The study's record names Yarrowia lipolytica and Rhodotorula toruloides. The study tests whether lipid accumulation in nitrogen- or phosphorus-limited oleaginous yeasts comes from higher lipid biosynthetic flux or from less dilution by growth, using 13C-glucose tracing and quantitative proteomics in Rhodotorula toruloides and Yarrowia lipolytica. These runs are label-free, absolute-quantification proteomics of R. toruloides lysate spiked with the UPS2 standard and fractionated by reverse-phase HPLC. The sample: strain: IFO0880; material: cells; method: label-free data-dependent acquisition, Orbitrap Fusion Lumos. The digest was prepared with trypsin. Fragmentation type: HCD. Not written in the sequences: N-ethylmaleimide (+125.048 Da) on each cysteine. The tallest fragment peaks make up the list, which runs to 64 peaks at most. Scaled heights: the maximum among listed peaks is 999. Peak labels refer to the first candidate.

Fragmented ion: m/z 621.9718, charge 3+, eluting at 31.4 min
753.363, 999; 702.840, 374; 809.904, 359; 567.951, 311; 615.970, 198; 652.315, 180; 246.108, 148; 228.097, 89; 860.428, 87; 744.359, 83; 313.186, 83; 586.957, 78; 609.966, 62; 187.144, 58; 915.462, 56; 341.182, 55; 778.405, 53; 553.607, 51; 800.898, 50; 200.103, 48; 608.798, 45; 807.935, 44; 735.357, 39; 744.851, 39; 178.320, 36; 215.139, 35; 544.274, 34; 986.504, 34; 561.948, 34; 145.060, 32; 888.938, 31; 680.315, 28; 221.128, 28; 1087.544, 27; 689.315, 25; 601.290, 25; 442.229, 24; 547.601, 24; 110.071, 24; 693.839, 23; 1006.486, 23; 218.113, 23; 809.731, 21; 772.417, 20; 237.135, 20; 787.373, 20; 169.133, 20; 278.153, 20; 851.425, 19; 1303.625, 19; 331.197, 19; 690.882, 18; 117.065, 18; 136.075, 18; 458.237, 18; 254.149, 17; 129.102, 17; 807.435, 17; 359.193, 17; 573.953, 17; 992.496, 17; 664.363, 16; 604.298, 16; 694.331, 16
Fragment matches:
ion	m/z
y(2)	278.153
y(5)	664.363
y(6)	778.405
y(7)	915.462
y(7)^2	458.237
y(8)	986.504
y(9)	1087.544
y(9)^2	544.274
y(10)^2	608.798
y(11)	1303.625
y(11)^2	652.315
y(12)^2	702.840
y(13)^2	753.363
y(14)^2	809.904
y(15)^2	860.428
y(15)^3	573.953
y(16)^2	888.938
b(2)	145.060
b(3)	246.108
b(4)	359.193
y(1)-H2O	129.102
y(12)-H2O^2	693.839
y(12)-NH3^2	694.331
y(13)-NH3^2	744.851
y(14)-H2O^2	800.898
y(15)-H2O^2	851.425
b(3)-H2O	228.097
b(4)-H2O	341.182
b(5)-H2O	442.229
a(2)	117.065
a(3)	218.113
a(4)	331.197
prec-H2O^3	615.970
int(TL-CO)	187.144
int(TL)	215.139
H immonium	110.071
Suggested sequence: SGTLTTSETAHNMRVMK [99%]
Explained intensity: 73% | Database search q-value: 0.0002 | Order not fixed by the main ion series: M13-V15, M16-K17